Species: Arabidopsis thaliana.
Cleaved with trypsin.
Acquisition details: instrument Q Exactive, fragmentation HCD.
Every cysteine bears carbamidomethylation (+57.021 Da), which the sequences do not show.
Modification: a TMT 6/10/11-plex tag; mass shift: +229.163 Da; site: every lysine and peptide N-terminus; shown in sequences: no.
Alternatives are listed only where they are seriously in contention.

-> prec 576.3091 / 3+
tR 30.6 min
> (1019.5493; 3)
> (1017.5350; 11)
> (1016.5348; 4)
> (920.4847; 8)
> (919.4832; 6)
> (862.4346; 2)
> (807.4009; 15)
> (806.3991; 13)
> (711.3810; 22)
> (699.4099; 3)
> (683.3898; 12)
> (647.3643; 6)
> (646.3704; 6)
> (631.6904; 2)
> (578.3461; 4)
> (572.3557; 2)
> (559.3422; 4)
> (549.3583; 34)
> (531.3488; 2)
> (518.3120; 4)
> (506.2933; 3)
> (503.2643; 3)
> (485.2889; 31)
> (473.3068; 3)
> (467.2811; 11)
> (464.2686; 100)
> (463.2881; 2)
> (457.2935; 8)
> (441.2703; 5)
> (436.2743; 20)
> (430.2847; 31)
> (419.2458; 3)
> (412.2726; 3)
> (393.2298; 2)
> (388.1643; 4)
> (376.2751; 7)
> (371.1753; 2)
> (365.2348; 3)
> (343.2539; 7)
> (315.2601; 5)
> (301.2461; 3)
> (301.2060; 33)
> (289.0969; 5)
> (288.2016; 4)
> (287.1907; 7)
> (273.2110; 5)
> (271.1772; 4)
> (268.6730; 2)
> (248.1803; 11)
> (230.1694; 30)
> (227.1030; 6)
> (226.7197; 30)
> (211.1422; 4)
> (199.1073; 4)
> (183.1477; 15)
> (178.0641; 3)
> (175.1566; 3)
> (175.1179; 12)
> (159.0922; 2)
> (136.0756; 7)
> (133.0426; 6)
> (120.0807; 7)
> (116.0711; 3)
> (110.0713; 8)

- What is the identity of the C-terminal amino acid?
  R (arginine).

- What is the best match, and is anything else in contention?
  GPTPEPLCQVMLR [99%]

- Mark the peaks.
    133.04 immonium C(cam)
  175.12 y1
  230.17 whole tag
  271.18 y2-NH3
  287.19 b1
  288.20 y2
  371.18 int(PLC)
  388.16 int(CQV)
  419.25 y3
  457.29 a3
  467.28 b3-H2O
  485.29 b3
  518.31 y4
  646.37 y5
  683.39 a5
  711.38 b5
  806.40 y6
  919.48 y7
  1016.53 y8

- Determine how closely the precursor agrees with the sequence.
  Using the theoretical m/z of 576.3109, one obtains an error of -3.1 ppm.

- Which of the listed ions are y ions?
  y1, y2, y3, y4, y5, y6, y7 and y8.